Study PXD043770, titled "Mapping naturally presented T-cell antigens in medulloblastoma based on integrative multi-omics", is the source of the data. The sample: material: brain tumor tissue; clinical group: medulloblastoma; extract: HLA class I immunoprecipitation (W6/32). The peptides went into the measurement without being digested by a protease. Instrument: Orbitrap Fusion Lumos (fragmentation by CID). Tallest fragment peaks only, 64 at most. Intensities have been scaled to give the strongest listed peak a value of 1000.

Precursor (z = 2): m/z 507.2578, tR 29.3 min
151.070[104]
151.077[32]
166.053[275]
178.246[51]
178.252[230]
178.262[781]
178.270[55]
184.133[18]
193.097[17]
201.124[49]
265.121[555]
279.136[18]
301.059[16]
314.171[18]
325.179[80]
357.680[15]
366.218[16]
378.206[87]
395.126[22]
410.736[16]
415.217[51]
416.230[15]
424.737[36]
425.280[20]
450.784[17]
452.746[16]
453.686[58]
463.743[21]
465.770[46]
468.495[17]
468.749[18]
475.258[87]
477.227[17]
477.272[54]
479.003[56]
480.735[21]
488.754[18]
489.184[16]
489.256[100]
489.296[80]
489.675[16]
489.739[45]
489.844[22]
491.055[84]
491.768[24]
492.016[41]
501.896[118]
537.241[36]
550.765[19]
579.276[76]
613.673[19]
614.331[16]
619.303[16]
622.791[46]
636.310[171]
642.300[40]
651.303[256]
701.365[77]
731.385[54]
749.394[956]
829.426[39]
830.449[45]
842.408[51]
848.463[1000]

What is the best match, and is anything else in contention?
{"SPQSHVLVM(+15.99)": "99%"}

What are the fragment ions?
  166.053 y1
  201.124 y2-CH4SO
  265.121 y2
  378.206 y3
  415.217 y7++
  424.737 b8++
  463.743 y8++
  475.258 p-CH4SO++
  477.272 y4
  537.241 b5
  614.331 y5
  636.310 b6
  701.365 y6
  731.385 b7-H2O
  749.394 b7
  829.426 y7
  830.449 b8-H2O
  848.463 b8

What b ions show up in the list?
b5, b6, b7 and b8.